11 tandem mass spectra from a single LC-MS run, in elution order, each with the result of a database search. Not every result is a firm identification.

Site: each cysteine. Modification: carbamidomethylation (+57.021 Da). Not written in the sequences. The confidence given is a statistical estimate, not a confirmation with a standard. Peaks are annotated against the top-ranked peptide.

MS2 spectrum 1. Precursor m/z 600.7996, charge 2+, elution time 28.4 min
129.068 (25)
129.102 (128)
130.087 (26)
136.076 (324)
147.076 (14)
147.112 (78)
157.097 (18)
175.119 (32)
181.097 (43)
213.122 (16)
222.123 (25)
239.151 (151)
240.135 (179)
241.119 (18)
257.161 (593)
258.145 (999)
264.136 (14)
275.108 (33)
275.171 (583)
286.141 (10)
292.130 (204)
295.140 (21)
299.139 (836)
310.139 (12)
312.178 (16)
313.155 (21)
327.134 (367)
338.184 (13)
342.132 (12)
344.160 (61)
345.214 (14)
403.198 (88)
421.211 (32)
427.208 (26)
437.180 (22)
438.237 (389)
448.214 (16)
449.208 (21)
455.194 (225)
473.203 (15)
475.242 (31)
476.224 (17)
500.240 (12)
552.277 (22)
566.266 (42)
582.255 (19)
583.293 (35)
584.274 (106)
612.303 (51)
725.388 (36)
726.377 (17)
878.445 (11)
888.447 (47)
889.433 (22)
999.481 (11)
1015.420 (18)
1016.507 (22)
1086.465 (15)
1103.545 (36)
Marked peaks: y1 +R = 175.119, y2 +H = 312.178, y3 +Y = 475.242, y4 +H = 612.303, y5 +L = 725.388, y6 +Y = 888.447, y7 +Q = 1016.507, y8 +S = 1103.545, y8 2+ = 552.277, b3 +PSQ = 313.155, b7 = 889.433, y7-NH3 = 999.481, y7-NH3 2+ = 500.240, b3-H2O = 295.140, a2 = 157.097, imm(Y) = 136.076
Proposed peptide: PSQYLHYHR
ID confidence: 0.90
Other candidates: none in contention
Mods: none
Termini: one end was not made by the enzyme
Order taken from the database: none

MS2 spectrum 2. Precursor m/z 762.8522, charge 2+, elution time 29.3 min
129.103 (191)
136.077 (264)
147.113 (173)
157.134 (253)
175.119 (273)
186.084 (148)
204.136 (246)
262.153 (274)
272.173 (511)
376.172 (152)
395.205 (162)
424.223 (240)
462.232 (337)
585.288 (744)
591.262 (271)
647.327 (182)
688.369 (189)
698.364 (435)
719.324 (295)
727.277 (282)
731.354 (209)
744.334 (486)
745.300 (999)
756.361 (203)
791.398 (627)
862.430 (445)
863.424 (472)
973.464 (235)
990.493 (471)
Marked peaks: y1 +R = 175.119, y2 +S = 262.153, y4 +AE = 462.232, y5 +E = 591.262, y7 +SL = 791.398, y8 +A = 862.430, y9 +Q = 990.493, y9-NH3 = 973.464, b8-CH4SO = 756.361, a2 = 157.134
Proposed peptide: ALDSM(+15.99)QASLEAESR selected as M+1
ID confidence: 0.90
Other candidates: none in contention
Mods: oxidation on M5
Order taken from the database: A1-M5, S8-L9, A11-E12

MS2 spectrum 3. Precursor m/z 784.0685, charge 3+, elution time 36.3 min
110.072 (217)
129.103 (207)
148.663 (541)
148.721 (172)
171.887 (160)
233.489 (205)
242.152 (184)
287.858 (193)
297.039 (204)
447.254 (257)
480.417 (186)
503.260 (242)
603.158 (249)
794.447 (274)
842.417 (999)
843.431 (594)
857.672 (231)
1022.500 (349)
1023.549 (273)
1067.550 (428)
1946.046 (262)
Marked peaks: y7 = 842.417, y9 +PQ = 1067.550, b9 2+ = 447.254, y1-H2O = 129.103, b10-NH3 2+ = 503.260, int(GAL) = 242.152, imm(H) = 110.072
Proposed peptide: HGALSVTQVELM(+15.99)PQPPEKEDK selected as M+1
ID confidence: 0.60
Other candidates: none in contention

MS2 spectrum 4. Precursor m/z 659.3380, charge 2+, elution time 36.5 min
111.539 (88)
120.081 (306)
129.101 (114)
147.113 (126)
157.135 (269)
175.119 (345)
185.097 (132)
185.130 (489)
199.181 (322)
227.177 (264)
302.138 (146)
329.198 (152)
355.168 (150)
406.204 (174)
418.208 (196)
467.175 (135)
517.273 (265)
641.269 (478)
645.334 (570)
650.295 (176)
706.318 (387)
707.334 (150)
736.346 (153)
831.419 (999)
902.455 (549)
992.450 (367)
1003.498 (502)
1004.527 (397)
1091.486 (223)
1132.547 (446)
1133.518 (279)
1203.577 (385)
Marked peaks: y1 +R = 175.119, y3 +NE = 418.208, y4 +V = 517.273, y5 +Q = 645.334, y6 +W = 831.419, y7 +A = 902.455, y8 +T = 1003.498, y9 +E = 1132.547, y10 +A = 1203.577, b2 +IA = 185.130, a2 = 157.135, int(AET) = 302.138
Proposed peptide: IAETAWQVNER selected as M+1
ID confidence: 0.99
Other candidates: none in contention
Mods: none
Order taken from the database: N9-E10

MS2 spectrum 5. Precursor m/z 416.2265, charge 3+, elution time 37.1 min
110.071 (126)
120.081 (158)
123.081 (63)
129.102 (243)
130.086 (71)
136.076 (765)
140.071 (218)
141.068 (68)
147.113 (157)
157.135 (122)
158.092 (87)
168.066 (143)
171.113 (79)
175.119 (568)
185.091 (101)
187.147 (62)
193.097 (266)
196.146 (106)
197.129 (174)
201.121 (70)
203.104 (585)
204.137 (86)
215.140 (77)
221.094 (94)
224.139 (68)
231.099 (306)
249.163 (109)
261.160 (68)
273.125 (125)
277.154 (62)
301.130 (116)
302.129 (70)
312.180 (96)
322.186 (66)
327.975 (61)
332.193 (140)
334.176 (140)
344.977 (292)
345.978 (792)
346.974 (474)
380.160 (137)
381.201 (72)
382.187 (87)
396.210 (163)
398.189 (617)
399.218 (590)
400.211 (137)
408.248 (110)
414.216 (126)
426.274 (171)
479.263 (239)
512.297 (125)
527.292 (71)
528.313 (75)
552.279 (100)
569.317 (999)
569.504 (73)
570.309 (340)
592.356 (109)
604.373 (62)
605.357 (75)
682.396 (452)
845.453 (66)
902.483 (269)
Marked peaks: y1 +R = 175.119, y2 +H = 312.180, y4 +IS = 512.297, y5 +G = 569.317, y6 +L = 682.396, y7 +Y = 845.453, y8 +G = 902.483, b2 +TE = 231.099, y1-NH3 = 158.092, y3-H2O = 381.201, y3-NH3 = 382.187, y5-NH3 = 552.279, a2 = 203.104, int(LGY) = 334.176, imm(H) = 110.071, imm(Y) = 136.076
Proposed peptide: TELGYLGISHR selected as M+1
ID confidence: 0.99
Other candidates: none in contention
Mods: none
Order taken from the database: T1-E2, I8-S9

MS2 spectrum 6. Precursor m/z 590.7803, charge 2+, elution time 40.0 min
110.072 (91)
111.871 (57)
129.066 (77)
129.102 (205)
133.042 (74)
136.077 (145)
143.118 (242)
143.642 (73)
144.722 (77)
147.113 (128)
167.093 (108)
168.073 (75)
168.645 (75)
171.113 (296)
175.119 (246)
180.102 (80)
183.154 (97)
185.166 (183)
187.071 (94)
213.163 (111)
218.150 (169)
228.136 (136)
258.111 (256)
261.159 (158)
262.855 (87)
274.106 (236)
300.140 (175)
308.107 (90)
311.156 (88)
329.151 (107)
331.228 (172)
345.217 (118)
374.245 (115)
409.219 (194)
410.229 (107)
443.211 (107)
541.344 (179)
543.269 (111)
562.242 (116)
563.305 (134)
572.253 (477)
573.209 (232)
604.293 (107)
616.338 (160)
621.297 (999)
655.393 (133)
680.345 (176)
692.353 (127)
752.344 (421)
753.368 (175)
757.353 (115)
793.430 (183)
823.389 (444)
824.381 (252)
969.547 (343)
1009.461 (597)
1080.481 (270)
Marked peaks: y1 +R = 175.119, y3 +FS = 409.219, y5 +PD = 621.297, y5 2+ = 311.156, y6 +M = 752.344, y7 +A = 823.389, y10 +AGE = 1080.481, b2 +VA = 171.113, b3 +G = 228.136, a2 = 143.118, int(AGE) = 258.111, int(AMP) = 300.140
Proposed peptide: VAGEAMPDFSR selected as M+1
ID confidence: 0.99
Other candidates: none in contention
Mods: none
Order taken from the database: P7-D8, F9-S10

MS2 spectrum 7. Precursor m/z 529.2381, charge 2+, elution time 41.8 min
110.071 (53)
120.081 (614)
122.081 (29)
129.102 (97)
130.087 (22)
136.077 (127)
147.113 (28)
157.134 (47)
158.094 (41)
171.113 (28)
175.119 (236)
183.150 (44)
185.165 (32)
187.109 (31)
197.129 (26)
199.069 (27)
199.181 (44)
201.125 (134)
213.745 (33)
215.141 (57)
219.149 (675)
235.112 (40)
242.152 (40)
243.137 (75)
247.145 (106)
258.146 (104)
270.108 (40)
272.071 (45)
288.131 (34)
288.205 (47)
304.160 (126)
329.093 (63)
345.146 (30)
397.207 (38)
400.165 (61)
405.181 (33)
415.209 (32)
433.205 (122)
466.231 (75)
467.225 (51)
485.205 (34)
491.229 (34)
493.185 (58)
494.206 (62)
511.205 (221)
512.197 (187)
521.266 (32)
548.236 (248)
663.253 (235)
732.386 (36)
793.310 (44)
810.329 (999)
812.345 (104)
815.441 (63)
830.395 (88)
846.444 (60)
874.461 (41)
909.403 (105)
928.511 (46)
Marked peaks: y1 +R = 175.119, y2 +E = 304.160, y3 +E = 433.205, y4 +D = 548.236, y5 +D = 663.253, y6 +F = 810.329, y7 +V = 909.403, b2 +FV = 247.145, y1-NH3 = 158.094, y6-NH3 = 793.310, b4-H2O = 491.229, a2 = 219.149, imm(F) = 120.081
Proposed peptide: FVFDDEER selected as M+1
ID confidence: 0.99
Other candidates: none in contention
Mods: none
Order taken from the database: none

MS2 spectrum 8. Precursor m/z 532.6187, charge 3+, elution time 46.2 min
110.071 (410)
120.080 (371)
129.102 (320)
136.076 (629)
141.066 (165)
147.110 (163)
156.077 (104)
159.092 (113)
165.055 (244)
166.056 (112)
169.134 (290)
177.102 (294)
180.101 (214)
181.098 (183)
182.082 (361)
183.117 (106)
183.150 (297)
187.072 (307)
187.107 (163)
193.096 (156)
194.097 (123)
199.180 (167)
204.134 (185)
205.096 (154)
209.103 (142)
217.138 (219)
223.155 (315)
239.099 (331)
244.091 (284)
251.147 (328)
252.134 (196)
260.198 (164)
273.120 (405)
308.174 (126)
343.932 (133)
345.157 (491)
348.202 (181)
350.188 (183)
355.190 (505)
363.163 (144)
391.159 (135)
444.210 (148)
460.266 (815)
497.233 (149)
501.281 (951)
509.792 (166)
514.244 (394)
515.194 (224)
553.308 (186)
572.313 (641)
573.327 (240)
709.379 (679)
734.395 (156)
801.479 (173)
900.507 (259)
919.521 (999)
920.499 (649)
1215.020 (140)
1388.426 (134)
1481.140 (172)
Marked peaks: y5 = 501.281, y5 2+ = 251.147, y6 +A = 572.313, y7 +H = 709.379, y7 2+ = 355.190, y9 +PI = 919.521, y9 2+ = 460.266, y10 2+ +V = 509.792, y11 2+ +S = 553.308, b2 +AD = 187.072, b3 +G = 244.091, b4 +F = 391.159, int(PIH) = 348.202, imm(H) = 110.071, imm(F) = 120.080
Proposed peptide: ADGFVSVPIHAPATGR selected as M+1
ID confidence: 0.99
Other candidates: none in contention
Mods: none
Order taken from the database: A1-D2, P8-I9, P12-R16

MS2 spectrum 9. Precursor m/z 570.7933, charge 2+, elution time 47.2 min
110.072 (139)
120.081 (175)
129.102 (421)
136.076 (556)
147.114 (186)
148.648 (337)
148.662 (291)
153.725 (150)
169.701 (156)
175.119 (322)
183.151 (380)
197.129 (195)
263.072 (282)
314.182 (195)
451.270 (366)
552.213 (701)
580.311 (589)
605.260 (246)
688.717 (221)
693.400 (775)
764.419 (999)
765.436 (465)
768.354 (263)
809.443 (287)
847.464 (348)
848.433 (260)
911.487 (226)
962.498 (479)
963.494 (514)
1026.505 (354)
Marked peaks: y1 +R = 175.119, y3 +YI = 451.270, y4 +E = 580.311, y5 +L = 693.400, y6 +A = 764.419, y7 +M(+15.99) = 911.487, y8 +D = 1026.505, y8-CH4SO = 962.498, imm(Y) = 136.076, y8-CH4SO isotope = 963.494
Proposed peptide: IDM(+15.99)ALEYIR selected as M+1
ID confidence: 0.99
Other candidates: none in contention
Mods: oxidation on M3
Order taken from the database: Y7-I8

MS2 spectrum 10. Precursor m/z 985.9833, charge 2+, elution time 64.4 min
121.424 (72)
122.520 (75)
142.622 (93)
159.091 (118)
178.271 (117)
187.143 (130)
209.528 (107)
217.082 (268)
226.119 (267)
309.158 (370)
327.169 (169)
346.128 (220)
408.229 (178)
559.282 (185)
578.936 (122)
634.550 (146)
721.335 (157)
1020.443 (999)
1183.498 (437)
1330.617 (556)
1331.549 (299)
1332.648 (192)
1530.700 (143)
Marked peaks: y6 = 721.335, y9 +PSD = 1020.443, y10 +Y = 1183.498, y13 +TVF = 1530.700, a2 = 187.143, int(PGA) = 226.119
Proposed peptide: TIPGATVFYPSDAVSCER selected as M+1
ID confidence: 0.60
Other candidates: none in contention

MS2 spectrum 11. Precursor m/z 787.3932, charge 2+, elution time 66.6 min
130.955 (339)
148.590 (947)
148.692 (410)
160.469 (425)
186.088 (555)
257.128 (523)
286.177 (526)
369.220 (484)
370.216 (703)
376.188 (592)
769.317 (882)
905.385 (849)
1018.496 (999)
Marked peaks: y3 +SNR = 376.188, y8 = 905.385, y9 +I = 1018.496, b2 +NA = 186.088, b3 +A = 257.128
Proposed peptide: NAALNAIADDLDSNR selected as M+1
ID confidence: 0.70
Other candidates: none in contention

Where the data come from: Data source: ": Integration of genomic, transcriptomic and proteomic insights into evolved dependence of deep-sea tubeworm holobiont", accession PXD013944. Metaproteomic profiling of the symbiont-bearing trophosome of a methane-seep tubeworm, integrated with symbiont genome and holobiont transcriptome data, to study host-symbiont interdependence. Trophosome tissue from three individuals served as replicates; there are no experimental treatment groups. Sample details: organism: Paraescarpia echinospica with endosymbiont; material: trophosome; setting: deep-sea cold seep. The protein sample was treated with trypsin for digestion. Instrument for these spectra: LTQ Orbitrap.